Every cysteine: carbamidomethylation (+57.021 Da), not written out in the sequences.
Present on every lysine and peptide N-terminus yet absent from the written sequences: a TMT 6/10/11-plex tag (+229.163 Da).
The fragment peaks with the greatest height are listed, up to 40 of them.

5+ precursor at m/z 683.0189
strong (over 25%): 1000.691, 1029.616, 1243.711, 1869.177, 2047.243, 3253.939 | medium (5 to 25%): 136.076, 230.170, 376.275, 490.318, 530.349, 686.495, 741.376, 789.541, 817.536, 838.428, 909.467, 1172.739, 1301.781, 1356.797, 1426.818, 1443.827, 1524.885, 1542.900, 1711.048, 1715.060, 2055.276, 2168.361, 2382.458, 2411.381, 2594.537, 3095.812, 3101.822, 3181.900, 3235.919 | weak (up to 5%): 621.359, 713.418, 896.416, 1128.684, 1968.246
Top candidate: VKMPDVDISVPKIEGDLKGPK
Estimated confidence: 99%
Modified residues: only the fixed ones | Elemental formula: C141[13C]20H273N30[15N]5O41S | Monoisotopic mass: 3410.0597 Da | Error: -0.5 ppm | Protein: Neuroblast differentiation-associated protein AHNAK (AHNAK, Q09666) | Species: Homo sapiens | Neutral mass: 3410.058 Da | Order taken from the database: V1-K2, P4-D5, P11-I13, G15-D16, L17-K18, G19-P20
Peak labels: intact tag = 230.170; y1 = 376.275; y3 = 530.349; b2 = 686.495; b9-H2O++ = 713.418; a3 = 789.541; b3 = 817.536; y5 = 1000.691; b5 = 1029.616; b6 = 1128.684; y7 = 1172.739; b7 = 1243.711; y8 = 1301.781; b8 = 1356.797; b9 = 1443.827; b10-H2O = 1524.885; b10 = 1542.900; y11 = 1869.177; y12 = 1968.246; y13 = 2055.276; y14 = 2168.361; y16 = 2382.458; b16 = 2411.381; y18 = 2594.537

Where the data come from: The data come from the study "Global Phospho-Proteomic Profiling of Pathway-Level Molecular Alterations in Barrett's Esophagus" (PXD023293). The sample derives from Homo sapiens. Sample details: material: esophageal biopsy; multiplexed: Barrett's esophagus, paired adjacent normal and non-Barrett's control biopsies. The proteins were cleaved with trypsin. Acquisition was done on Q Exactive HF-X. These are deconvoluted peaks, so an ion of higher charge, the precursor included, can appear at its 1+ m/z.